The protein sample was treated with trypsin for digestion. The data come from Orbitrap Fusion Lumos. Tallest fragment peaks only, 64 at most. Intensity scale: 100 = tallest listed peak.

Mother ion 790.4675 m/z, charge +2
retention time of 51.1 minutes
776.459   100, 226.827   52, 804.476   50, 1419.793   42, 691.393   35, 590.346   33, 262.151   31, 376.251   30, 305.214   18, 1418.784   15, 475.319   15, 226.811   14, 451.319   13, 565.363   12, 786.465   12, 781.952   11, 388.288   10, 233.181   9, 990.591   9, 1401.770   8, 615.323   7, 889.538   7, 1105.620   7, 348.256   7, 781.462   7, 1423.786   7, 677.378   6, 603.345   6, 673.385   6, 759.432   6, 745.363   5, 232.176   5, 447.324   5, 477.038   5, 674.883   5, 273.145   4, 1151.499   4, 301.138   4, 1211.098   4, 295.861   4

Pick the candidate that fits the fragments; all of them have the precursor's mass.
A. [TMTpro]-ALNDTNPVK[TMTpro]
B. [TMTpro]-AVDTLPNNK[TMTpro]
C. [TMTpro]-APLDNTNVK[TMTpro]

Candidate B. b and y ions matched to peaks: 2 for A, 11 for B and 2 for C.

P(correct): 99%
Assigned peaks:
305.21  tag ion
348.26  a1
376.25  b1
447.32  a2
451.32  y1
475.32  b2
565.36  y2
590.35  b3
673.39  b4-H2O
691.39  b4
759.43  y4-NH3
776.46  y4
781.46  precursor-H2O 2+
781.95  precursor-NH3 2+
786.47  b5-H2O
804.48  b5
889.54  y5
990.59  y6
1105.62  y7